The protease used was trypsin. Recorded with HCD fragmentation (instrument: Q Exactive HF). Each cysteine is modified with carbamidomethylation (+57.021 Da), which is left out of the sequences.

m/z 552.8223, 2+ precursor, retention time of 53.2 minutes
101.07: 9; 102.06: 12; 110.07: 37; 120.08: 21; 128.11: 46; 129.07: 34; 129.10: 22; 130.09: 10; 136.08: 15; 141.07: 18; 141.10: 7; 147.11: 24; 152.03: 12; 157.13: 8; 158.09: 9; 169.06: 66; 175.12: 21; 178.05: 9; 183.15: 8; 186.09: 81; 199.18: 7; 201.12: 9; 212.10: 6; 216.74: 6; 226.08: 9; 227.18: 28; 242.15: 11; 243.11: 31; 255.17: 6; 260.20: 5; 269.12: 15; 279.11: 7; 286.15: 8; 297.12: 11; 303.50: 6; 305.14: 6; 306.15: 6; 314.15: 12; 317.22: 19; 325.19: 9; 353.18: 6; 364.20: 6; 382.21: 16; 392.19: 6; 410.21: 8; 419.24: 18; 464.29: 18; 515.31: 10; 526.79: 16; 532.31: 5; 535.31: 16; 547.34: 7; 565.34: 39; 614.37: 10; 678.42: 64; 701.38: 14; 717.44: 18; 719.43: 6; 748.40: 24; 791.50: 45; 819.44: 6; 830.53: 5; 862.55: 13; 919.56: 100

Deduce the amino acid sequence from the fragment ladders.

The 2+ precursor at m/z 552.8223 corresponds to a neutral mass of 1103.630 Da.

y series, read from the C-terminus, starting from water plus a proton (19.018):
y1 147.11: +128.09 = K
y2 260.20: +113.09 = L/I
y3 317.22: +57.02 = G
y4 464.29: +147.07 = F
y5 565.34: +101.05 = T
y6 678.42: +113.08 = L/I
y7 791.50: +113.08 = L/I
y8 862.55: +71.05 = A
y9 919.56: +57.01 = G
Final y -> MH+: 185.08 = a gap that may be A + N, or G + Q (this step gives no order)

b series, read from the N-terminus, starting from a proton (1.007):
b2 186.09: +185.08 = a gap that may be A + N, or G + Q (this step gives no order)
b3 243.11: +57.02 = G
b4 314.15: +71.04 = A

That gives <gap 185.08>GALLTFGLK; these steps do not settle the rest. L stands for leucine or isoleucine, which have the same mass.

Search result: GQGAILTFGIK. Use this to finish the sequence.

The gap of 185.08 is GQ, calculated 185.080.
Peptide mass: 1103.634 Da (calculated).

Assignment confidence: good
Fragment assignments: 147.11 is y1, 260.20 is y2, 317.22 is y3, 464.29 is y4, 565.34 is y5, 678.42 is y6, 791.50 is y7, 862.55 is y8, 919.56 is y9, 186.09 is b2, 243.11 is b3, 314.15 is b4, 129.10 is y1-H2O, 130.09 is y1-NH3, 515.31 is y10-H2O^2, 169.06 is b2-NH3, 226.08 is b3-NH3, 297.12 is b4-NH3, 158.09 is a2, 286.15 is a4, 129.07 is int. GA, 199.18 is int. IL-CO, 227.18 is int. IL, 242.15 is int. GAI, 306.15 is int. TFG, 101.07 is immonium Q, 120.08 is immonium F